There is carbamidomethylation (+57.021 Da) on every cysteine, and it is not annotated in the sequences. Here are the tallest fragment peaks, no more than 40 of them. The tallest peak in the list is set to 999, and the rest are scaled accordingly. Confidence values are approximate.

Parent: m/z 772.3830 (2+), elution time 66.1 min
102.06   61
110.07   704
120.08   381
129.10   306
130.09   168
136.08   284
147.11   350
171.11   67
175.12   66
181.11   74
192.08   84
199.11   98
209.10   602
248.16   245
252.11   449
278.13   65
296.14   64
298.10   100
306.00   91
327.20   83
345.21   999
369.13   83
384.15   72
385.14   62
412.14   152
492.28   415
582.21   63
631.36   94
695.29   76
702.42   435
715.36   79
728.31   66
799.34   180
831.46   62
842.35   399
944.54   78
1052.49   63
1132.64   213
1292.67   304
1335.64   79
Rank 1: [Carbamyl]-AHCSTLEPIFPTK
Certainty: fairly confident, 90%
Not ruled out: nothing close
Precursor mass error: +0.9 ppm
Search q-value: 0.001
From protein: Phosphoribosylformylglycinamidine synthase (purL, Q18CW3)
Position in protein: 964-976
Residues whose order the peaks leave open: S4-T5, P8-I9
Assigned peaks: immonium E = 102.06, immonium H = 110.07, immonium F = 120.08, y1-H2O = 129.10, y1-NH3 = 130.09, y1 = 147.11, internal-PT-CO = 171.11, internal-PT = 199.11, y2 = 248.16, b2 = 252.11, internal-HC = 298.10, y3-H2O = 327.20, y3 = 345.21, a3 = 384.15, b3 = 412.14, y4 = 492.28, b5-H2O = 582.21, b6-H2O = 695.29, y6 = 702.42, y12(2+) = 715.36, y7 = 831.46, b7 = 842.35, y8 = 944.54, b9 = 1052.49, y10 = 1132.64, y11 = 1292.67

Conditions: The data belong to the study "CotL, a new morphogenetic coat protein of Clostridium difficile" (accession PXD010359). Species of origin: Clostridioides difficile 630. Conditions of this sample: strain: 630; material: spores; extract: total spore proteins, urea 8 M. Cleavage enzyme: trypsin. Acquisition: HCD on Q Exactive HF.